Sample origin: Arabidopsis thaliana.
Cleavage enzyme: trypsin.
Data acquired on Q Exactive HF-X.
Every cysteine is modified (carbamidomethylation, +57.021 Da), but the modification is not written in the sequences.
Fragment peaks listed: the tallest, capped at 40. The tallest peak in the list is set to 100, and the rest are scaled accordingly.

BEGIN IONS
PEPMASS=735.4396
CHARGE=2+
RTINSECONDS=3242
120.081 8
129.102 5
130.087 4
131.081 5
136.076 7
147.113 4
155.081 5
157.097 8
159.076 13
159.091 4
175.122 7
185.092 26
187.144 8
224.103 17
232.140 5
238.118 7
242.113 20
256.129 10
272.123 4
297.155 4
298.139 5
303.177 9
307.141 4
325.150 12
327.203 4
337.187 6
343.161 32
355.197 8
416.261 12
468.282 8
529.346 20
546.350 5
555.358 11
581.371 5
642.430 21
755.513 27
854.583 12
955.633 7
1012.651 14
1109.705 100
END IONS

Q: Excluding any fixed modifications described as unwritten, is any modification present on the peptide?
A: No, none.

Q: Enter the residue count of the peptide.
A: Residues: 15.

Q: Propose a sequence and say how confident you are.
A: ASTTPGTVLIILAGR (confidence 99%)

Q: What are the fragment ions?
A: {"175.122": "y1 +R", "232.140": "y2 +G", "303.177": "y3 +A", "416.261": "y4 +L", "529.346": "y5 +I", "642.430": "y6 +I", "755.513": "y7 +L", "854.583": "y8 +V", "955.633": "y9 +T", "1012.651": "y10 +G", "1109.705": "y11 +P", "555.358": "y11++", "159.076": "b2 +AS", "546.350": "y11-H2O++", "242.113": "b3-H2O", "343.161": "b4-H2O", "131.081": "a2", "155.081": "int. PG", "238.118": "int. TPG-H2O", "256.129": "int. TPG", "355.197": "int. PGTV", "468.282": "int. PGTVL"}

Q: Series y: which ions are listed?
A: y1, y2, y3, y4, y5, y6, y7, y8, y9, y10 and y11.

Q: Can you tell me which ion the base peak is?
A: m/z 1109.705 corresponds to y11, i.e. the last 11 residues (PGTVLIILAGR), charge 1+.